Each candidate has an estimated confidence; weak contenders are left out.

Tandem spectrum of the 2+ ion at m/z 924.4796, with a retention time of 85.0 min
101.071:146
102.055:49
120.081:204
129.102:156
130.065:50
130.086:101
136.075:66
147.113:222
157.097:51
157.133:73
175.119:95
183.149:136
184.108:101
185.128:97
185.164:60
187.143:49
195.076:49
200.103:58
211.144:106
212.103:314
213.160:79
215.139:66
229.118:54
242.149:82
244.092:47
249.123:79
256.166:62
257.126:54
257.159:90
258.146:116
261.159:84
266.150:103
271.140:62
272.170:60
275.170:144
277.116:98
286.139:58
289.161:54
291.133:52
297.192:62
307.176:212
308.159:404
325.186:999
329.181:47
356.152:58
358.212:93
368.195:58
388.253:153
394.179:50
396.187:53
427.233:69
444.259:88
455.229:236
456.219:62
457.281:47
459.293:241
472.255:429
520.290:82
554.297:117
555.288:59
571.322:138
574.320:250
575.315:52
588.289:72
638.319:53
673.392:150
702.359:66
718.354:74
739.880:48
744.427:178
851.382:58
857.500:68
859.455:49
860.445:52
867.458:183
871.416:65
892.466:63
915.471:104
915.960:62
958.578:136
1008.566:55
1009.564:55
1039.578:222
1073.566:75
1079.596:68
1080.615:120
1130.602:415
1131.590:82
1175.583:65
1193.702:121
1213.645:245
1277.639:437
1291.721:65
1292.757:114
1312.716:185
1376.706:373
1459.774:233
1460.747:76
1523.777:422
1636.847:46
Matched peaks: b3 at 325.186 | y12 at 1277.639 | b4 at 472.255 | y14 at 1523.777 | y11 at 1130.602 | b3-NH3 at 308.159 | y13 at 1376.706 | b2 at 212.103 | y5 at 574.320 | y12-CH4SO at 1213.645 | y4 at 459.293 | b4-NH3 at 455.229 | y14-CH4SO at 1459.774 | y1 at 147.113 | b3-H2O at 307.176 | imm(F) at 120.081 | y13-CH4SO at 1312.716 | y16^2+ at 867.458 | y7 at 744.427 | y1-H2O at 129.102 | y3 at 388.253 | y6 at 673.392 | imm(Q) at 101.071 | y2 at 275.170 | b5 at 571.322 | int(PI-CO) at 183.149 | b5-NH3 at 554.297 | y2-NH3 at 258.146 | int(PI) at 211.144 | parent-H2O^2+ at 915.471 | a2 at 184.108 | y1-NH3 at 130.086 | int(LA) at 185.128 | int(PIF) at 358.212 | y2-H2O at 257.159 | a4 at 444.259 | int(IF) at 261.159 | int(LQ) at 242.149 | b6 at 718.354 | int(LA-CO) at 157.133 | y8 at 857.500 | int(TL) at 215.139 | b11 at 1175.583 | a3 at 297.192 | parent-NH3^2+ at 915.960 | int(AVD) at 286.139 | int(FVM(+15.99)) at 394.179 | int(TL-CO) at 187.143 | b2-NH3 at 195.076 | int(PIFV) at 457.281 | y15 at 1636.847
Best hit: NPIFVM(+15.99)GDTLAVDALQK
Certainty: 0.99
Modifications: oxidation on M6; Precursor error: -2.8 ppm; Share of listed intensity explained: 72%; Bonds covered: 14 of 16; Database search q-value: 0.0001; Order not fixed by the main ion series: G7-T9

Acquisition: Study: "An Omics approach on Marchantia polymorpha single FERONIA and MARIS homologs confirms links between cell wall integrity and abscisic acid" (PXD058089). In terms of species, the sample is from Marchantia polymorpha. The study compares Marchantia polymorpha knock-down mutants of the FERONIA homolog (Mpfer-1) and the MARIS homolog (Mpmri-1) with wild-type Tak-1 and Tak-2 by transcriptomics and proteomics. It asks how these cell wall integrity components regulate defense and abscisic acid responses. Sample conditions: run type: fraction series; material: thallus with rhizoids; pooled conditions: Tak-1, Tak-2, Mpfer-1, Mpmri-1; extract: strong cation exchange fractionation; fraction: SCX fraction 5. Proteins were subjected to digestion with trypsin. Precursors were fragmented using HCD; instrument: Q Exactive Plus.